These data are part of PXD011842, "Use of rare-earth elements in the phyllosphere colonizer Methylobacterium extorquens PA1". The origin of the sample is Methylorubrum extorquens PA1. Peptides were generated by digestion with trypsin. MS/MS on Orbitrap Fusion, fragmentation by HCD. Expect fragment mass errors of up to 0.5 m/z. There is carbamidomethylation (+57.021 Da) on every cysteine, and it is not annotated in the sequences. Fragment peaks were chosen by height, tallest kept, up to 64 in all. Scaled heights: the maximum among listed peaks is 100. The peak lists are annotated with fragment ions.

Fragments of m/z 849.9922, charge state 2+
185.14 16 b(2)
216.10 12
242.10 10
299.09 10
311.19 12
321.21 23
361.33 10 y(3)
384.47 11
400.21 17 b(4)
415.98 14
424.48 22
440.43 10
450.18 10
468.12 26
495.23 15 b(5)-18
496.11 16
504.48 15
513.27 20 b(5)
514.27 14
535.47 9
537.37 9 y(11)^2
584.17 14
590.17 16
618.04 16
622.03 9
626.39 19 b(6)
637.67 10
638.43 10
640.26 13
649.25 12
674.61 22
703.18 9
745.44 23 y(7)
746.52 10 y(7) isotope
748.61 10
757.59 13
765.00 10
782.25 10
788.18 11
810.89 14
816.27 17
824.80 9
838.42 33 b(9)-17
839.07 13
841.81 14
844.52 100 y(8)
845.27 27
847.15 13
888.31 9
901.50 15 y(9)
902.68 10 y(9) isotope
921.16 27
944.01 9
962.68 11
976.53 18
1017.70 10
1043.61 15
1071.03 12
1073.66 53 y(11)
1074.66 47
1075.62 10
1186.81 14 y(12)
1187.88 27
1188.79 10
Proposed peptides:
1. ALTNLIGN[Deamidated]GVATIVVSR | probable
Formula: C74H131N21O24
Calculated mass: 1697.9676 Da
Mass error: +1.3 ppm
Measured neutral mass: 1697.970 Da